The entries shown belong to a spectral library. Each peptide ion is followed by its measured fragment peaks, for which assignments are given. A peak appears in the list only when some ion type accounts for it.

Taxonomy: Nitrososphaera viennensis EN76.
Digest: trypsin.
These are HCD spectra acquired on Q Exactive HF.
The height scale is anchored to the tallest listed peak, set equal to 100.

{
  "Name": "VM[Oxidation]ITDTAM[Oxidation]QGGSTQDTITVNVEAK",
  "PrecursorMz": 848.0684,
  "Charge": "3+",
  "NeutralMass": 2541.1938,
  "mz": [1519.750,1502.741,1462.731,1318.681,1301.659,1224.520,1217.632,1206.508,1200.609,1137.487,1089.576,1080.467,1071.566,1023.445,1005.433,974.549,959.447,895.386,877.376,873.502,831.392,824.410,815.408,760.418,748.353,743.392,730.341,684.354,677.316,659.370,659.304,600.314,576.267,560.302,543.277,512.271,461.241,446.259,443.231,431.215,414.233,414.198,362.173,360.194,347.191,345.139,343.160,329.181,327.129,315.165,276.100,261.126,247.110,244.092,243.108,233.131,230.113,218.149,217.081,215.138,214.118,212.102,201.122,187.143,186.123,186.087,183.112,147.112,130.086,129.102],
  "intensity": [13,4,10,15,4,4,29,4,12,8,63,5,7,11,3,37,4,18,7,38,6,5,4,100,27,5,16,4,9,31,8,7,11,54,7,4,15,16,4,4,5,4,4,25,28,11,5,17,7,7,12,5,84,5,4,6,9,26,7,8,9,4,4,6,5,4,5,12,6,8],
  "assignment": ["y15","y15-NH3","y14","y12","y12-NH3","b12","y11","b12-H2O","y11-NH3","b11","y10","b10","y10-H2O","b9","b9-H2O","y9","b9-CH4SO","b8","b8-H2O","y8","b8-CH4SO","y16++","y16-H2O++","y7","b7","y7-NH3","b7-H2O","b7-CH4SO","b6","y6","b6-H2O","y11-H2O++","b5","y5","y5-NH3","b5-CH4SO","b4","y4","b4-H2O","int. ITDT","int. TVNV","int. NVEA","int. M[Oxidation]IT","b3","y3","int. TQD","int. NVE","y3-H2O","int. TQD-H2O","int. TVN","int. M[Oxidation]Q","int. M[Oxidation]I","b2","int. QD","int. QGG","int. M[Oxidation]I-CO","int. TQ","y2","int. TD","int. IT","int. VN","int. TQ-H2O","y2-NH3","int. IT-CO","int. VN-CO","int. QG","b2-CH4SO","y1","y1-NH3","y1-H2O"]
}
How sure: near certain

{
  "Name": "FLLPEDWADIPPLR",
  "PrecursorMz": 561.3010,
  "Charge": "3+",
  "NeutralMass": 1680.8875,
  "mz": [1087.506,967.535,901.443,781.457,715.357,714.271,710.417,654.832,595.391,528.205,482.307,465.281,464.293,385.254,374.243,342.128,261.158,241.657,233.164,227.102,211.144,199.107,183.148,175.118,159.091,120.080],
  "intensity": [5,3,3,10,4,22,21,3,20,6,100,5,5,18,7,24,24,31,25,9,5,4,3,14,24,18],
  "assignment": ["b9","y8","b7","y7","b6","int. PEDWAD","y6","y11++","y5","int. PEDW","y4","y4-NH3","y4-H2O","y3","b3","int. PED","b2","y4++","a2","int. PE","int. LP","int. PE-CO","int. LP-CO","y1","imm(W)","imm(F)"]
}
How sure: near certain

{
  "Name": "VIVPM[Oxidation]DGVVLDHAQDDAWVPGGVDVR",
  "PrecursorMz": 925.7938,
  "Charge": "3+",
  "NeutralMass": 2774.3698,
  "mz": [1849.872,1736.797,1621.768,1484.708,1413.675,1285.612,1282.111,1232.577,1223.573,1200.580,1184.059,1170.585,1110.536,1055.559,1053.023,984.523,975.477,974.979,916.443,855.077,822.054,811.386,798.444,728.360,699.376,682.355,615.278,602.324,516.210,426.197,417.143,399.727,389.212,360.121,350.191,312.227,274.186,245.094,213.159,185.164,175.118,159.091],
  "intensity": [3,4,6,6,5,5,6,37,3,12,2,6,4,11,5,11,4,2,2,7,26,2,18,2,100,2,5,5,5,7,3,2,2,6,10,11,38,7,79,53,6,10],
  "assignment": ["y17","y16","y15","y14","y13","y12","y24++","y23++","y23-H2O++","y23-CH4SO++","y22++","y11","y21++","y10","y20++","y9","y18++ isotope","y18++","y17-H2O++","y24+++","y23+++","y15++","y8","b7","y7","y7-NH3","int. PM[Oxidation]DGVV","y6","int. PM[Oxidation]DGV","int. PGGVD","int. PM[Oxidation]DG","y8++","y3","int. PM[Oxidation]D","y7++","b3","y2","int. PM[Oxidation]","b2","a2","y1","imm(W)"]
}
How sure: near certain